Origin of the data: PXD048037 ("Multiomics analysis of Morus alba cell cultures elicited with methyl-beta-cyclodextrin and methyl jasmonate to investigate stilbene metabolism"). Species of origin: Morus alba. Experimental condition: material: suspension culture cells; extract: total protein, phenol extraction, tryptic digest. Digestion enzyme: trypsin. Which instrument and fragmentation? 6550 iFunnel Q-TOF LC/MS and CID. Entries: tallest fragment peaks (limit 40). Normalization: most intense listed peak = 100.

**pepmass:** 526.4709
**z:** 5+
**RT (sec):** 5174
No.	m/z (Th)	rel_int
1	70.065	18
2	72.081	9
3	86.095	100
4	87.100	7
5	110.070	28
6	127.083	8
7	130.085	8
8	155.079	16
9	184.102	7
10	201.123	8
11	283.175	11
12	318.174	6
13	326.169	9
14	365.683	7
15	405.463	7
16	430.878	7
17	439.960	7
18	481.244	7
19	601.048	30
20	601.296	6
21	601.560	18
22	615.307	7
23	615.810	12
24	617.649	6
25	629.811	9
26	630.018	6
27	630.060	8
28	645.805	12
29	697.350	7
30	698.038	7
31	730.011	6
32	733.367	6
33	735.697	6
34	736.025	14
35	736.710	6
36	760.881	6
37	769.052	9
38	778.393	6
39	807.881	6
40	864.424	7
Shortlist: {"LGGPVDILHLDAHPDIYHAFEGNK": "possible, 60%", "none of these": "possible, 40%"}
Explained peaks: Imm-L/I = 86.095; Imm-H = 110.070; Imm-P = 70.065; y19+++ M+1 = 736.025; y11++ = 645.805; int. PDI = 326.169; Imm-V = 72.081; y1-NH3 = 130.085; y18+++ = 697.350; y11+++ = 430.878; y19+++ = 735.697; y3 = 318.174